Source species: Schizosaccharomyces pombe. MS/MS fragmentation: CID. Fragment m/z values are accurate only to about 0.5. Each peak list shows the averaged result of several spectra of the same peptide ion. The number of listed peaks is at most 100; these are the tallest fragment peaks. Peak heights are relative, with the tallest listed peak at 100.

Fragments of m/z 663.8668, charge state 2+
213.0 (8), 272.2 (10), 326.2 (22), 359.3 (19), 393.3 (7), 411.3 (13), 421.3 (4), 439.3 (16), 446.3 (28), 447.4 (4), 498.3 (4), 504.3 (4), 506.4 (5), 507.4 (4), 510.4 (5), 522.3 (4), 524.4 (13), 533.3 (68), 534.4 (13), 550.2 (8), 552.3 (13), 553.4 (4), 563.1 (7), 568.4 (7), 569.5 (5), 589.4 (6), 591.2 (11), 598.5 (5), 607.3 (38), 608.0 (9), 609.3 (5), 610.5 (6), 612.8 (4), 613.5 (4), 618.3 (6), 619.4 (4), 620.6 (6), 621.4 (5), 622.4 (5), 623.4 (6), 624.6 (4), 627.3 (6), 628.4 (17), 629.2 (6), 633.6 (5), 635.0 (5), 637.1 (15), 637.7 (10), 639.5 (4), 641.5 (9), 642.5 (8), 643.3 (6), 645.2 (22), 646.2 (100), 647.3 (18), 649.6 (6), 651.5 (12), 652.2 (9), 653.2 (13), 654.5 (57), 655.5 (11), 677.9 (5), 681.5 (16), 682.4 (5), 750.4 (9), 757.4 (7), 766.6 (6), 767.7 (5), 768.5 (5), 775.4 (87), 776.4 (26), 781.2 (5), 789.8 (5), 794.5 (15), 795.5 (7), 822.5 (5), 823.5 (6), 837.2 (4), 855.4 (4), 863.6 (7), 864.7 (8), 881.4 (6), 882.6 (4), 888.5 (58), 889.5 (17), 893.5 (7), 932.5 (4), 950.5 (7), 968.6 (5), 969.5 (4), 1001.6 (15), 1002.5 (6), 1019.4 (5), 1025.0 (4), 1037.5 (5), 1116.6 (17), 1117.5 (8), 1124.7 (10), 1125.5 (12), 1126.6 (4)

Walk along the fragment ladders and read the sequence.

The precursor sits at m/z 663.8668 with charge 2+, so the neutral mass is 1325.719 Da.

With water plus a proton (19.018) as the starting point, the y ladder from the C-terminus reads:
y2 272.2: +253.2 = possibly P + R
y3 359.3: +87.1 = S
y4 446.3: +87.0 = S
y5 533.3: +87.0 = S
y6 646.2: +112.9 = L/I
y7 775.4: +129.2 = E
y8 888.5: +113.1 = L/I
y9 1001.6: +113.1 = L/I
y10 1116.6: +115.0 = D
From the final y ion to the full peptide (MH+): 210.1 = possibly L/I + P

Beginning at a proton (1.007), read the b ions from the N-terminus:
b ion 326.2: +325.2 = residues left unassigned
b ion 439.3: +113.1 = L/I
b ion 552.3: +113.0 = L/I
b ion 681.5: +129.2 = E
b ion 794.5: +113.0 = L/I
b ion 968.6: +174.1 = possibly A + C, or S + S
From the last b ion to the whole peptide (MH+ - H2O): 340.1 = residues left unassigned

So far the sequence reads [210.1]DLLELSSS[253.2], with masses in place of the unread parts. Any L could be I.

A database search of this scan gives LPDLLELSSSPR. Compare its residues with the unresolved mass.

210.1 Da is LP, whose residues add up to 210.137.
253.2 Da is PR, whose residues add up to 253.154.
Whole peptide: calculated 1325.719 Da, measured 1325.719.

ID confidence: 99%
Fragment ions: y2 (272.2) | b3 (326.2) | y3 (359.3) | a4 (411.3) | b4-H2O (421.3) | b4 (439.3) | y4 (446.3) | y4 isotope (447.4) | a5 (524.4) | y5 (533.3) | b5 (552.3) | b5 isotope (553.4) | y11++ (607.3) | y6-H2O (628.4) | y6 (646.2) | y6 isotope (647.3) | precursor-H2O++ (654.5) | b6 (681.5) | b6 isotope (682.4) | y7-H2O (757.4) | y7 (775.4) | y7 isotope (776.4) | b7 (794.5) | b7 isotope (795.5) | b8-H2O (863.6) | y8 (888.5) | y8 isotope (889.5) | b9-H2O (950.5) | b9 (968.6) | y9 (1001.6) | y9 isotope (1002.5) | b10-H2O (1037.5) | y10 (1116.6) | y10 isotope (1117.5)